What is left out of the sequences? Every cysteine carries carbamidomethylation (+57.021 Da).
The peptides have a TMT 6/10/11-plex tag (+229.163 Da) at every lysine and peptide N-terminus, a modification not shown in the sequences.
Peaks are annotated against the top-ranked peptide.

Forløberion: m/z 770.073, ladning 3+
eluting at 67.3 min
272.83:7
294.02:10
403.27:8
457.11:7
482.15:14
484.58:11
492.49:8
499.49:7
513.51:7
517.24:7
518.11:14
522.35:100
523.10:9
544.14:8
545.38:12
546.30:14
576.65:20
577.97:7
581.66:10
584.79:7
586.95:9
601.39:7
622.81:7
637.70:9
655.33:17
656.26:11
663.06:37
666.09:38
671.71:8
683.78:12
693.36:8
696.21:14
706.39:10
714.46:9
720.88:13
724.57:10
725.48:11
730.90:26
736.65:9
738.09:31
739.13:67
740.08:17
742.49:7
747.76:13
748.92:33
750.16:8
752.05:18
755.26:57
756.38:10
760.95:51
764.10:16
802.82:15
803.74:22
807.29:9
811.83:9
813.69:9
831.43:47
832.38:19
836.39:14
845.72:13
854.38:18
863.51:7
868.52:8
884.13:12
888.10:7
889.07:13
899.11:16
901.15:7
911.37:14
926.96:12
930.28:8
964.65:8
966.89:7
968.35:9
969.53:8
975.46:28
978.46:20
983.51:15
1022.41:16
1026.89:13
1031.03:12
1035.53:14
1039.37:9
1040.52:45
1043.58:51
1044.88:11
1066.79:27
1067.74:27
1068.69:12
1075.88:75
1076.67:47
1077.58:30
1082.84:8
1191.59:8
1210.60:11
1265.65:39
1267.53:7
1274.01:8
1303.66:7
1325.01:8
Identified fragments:
mz,ion
403.27,y3
522.35,y7++
577.97,y8-H2O++
586.95,y8++
601.39,b3
637.70,y9++
666.09,y10++
739.13,y11++
764.10,p-H2O+++
831.43,b5
832.38,b5 iso1
854.38,y13++
889.07,b12++
975.46,y15++
978.46,b6
1035.53,b7
1043.58,y7
1067.74,b15++
1265.65,b9
Sequence: ELETEFGTEPGKEVER, 99%
Elemental formula: C95[13C]8H164N22[15N]2O35 | Monoisotopic mass: 2307.2000 Da | Cleavages seen: 10 of 15 | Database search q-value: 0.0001 | Observed mass: 2307.197 Da | Residues whose order the peaks leave open: L2-E3, T4-E5, P10-K12, V14-E15

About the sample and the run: The biological source of the sample is Homo sapiens. Experimental condition: fraction: 5. Proteolysis: trypsin. MS instrument: Orbitrap Fusion Lumos | fragmentation: CID. The fragment scans are low resolution (about ±0.5 m/z).